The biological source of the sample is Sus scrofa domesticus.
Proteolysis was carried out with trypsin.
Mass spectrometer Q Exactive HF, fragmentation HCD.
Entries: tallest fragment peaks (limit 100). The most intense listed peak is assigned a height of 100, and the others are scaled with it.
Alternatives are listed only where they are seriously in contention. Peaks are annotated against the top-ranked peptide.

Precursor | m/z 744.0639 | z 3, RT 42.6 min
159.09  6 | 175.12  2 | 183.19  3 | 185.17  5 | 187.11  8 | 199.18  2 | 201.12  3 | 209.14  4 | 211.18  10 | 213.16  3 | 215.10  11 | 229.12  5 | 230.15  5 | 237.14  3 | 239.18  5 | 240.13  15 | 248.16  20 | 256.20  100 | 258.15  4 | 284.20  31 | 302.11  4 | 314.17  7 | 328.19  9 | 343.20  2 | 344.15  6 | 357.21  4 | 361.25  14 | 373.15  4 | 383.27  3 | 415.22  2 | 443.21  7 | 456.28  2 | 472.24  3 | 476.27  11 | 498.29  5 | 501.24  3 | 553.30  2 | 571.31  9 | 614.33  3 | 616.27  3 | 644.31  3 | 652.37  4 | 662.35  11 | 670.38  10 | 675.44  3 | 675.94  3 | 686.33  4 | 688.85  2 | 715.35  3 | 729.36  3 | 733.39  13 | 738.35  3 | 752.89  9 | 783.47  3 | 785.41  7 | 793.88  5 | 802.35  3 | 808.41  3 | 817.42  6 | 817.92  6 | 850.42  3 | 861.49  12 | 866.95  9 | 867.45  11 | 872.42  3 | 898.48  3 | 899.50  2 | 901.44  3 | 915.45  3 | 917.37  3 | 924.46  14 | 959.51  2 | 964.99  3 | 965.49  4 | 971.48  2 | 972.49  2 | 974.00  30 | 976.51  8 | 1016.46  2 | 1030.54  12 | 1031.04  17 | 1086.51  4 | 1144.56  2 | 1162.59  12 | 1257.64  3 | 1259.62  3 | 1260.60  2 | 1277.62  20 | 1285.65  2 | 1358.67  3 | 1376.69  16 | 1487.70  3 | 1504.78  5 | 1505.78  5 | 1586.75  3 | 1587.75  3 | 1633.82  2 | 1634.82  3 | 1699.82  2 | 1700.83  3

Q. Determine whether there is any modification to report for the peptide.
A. Yes, this peptide carries carbamidomethylation on the N-terminus.

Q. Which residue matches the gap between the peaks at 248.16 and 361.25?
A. Gap: 113.09 | Match: leucine or isoleucine (L/I) | Residue mass: 113.08

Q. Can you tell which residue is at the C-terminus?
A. Lysine [K].

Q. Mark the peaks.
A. y2 +TK (248.16) | y3 +I (361.25) | y4 +D (476.27) | y5 +W (662.35) | y6 +A (733.39) | y7 +K (861.49) | y8 +D (976.51) | y9 +W (1162.59) | y10 +D (1277.62) | y11 +V (1376.69) | y11^2+ (688.85) | y12 +K (1504.78) | y12^2+ (752.89) | y13 +E (1633.82) | y13^2+ (817.42) | y14^2+ +V (866.95) | y15^2+ +D (924.46) | y16^2+ +V (974.00) | y17^2+ +L (1030.54) | b2 +[Carbamidomethyl]-IL (284.20) | b3 +V (383.27) | b4 +D (498.29) | y2-18 (230.15) | y10-18 (1259.62) | y10-17 (1260.60) | y11-18 (1358.67) | y13-18^2+ (808.41) | y16-18^2+ (964.99) | y16-17^2+ (965.49) | a2 (256.20) | int LV-28 (185.17) | int VD-28 (187.11) | int VE-28 (201.12) | int LV (213.16) | int VD (215.10) | int VE (229.12) | int EK-18 (240.13) | int EK (258.15) | int DW (302.11) | int VDV (314.17) | int LVD (328.19) | int KVD (343.20) | int DVE (344.15) | int VEK (357.21) | int AWD (373.15) | int VDVE (443.21) | int VEKV (456.28) | int DVEK (472.24) | int WDKA (501.24) | immonium W (159.09) | y13^2+ 13C (817.92) | y14^2+ 13C (867.45) | y17^2+ 13C (1031.04) | y12 13C (1505.78) | y13 13C (1634.82)

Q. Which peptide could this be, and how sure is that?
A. [Carbamidomethyl]-ILVDVEKVDWDKAWDITK (0.85)